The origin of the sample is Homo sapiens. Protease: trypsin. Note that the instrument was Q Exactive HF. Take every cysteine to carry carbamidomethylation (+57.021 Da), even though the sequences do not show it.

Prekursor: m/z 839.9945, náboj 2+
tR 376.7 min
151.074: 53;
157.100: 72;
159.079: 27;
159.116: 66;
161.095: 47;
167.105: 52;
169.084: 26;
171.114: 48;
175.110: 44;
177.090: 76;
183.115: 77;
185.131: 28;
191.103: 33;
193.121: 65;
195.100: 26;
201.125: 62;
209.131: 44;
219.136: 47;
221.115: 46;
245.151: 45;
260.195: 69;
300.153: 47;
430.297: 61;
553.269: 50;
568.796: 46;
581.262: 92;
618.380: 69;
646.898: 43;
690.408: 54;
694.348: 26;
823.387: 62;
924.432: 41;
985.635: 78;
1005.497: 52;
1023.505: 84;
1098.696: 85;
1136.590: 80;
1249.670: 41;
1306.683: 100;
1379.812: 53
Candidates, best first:
  [Formyl]-SALSGHLETVILGLLK | 40%
  S[Formyl]ALSGHLETVILGLLK | 25%
Localization is not certain.
Observed mass: 1677.974 Da
Assigned peaks, taking the likeliest candidate:
151.074: 53 n/a;
157.100: 72 n/a;
159.079: 27 a2+;
159.116: 66 n/a;
161.095: 47 n/a;
167.105: 52 n/a;
169.084: 26 n/a;
171.114: 48 n/a;
175.110: 44 n/a;
177.090: 76 n/a;
183.115: 77 n/a;
185.131: 28 n/a;
191.103: 33 n/a;
193.121: 65 n/a;
195.100: 26 n/a;
201.125: 62 n/a;
209.131: 44 n/a;
219.136: 47 n/a;
221.115: 46 n/a;
245.151: 45 n/a;
260.195: 69 y2+;
300.153: 47 b3+;
430.297: 61 y4+;
553.269: 50 a6+;
568.796: 46 b11++;
581.262: 92 b6+;
618.380: 69 y11++;
646.898: 43 y12++;
690.408: 54 y13++;
694.348: 26 b7+;
823.387: 62 b8+;
924.432: 41 b9+;
985.635: 78 y9+;
1005.497: 52 b10-H2O+;
1023.505: 84 b10+;
1098.696: 85 y10+;
1136.590: 80 b11+;
1249.670: 41 b12+;
1306.683: 100 b13+;
1379.812: 53 y13+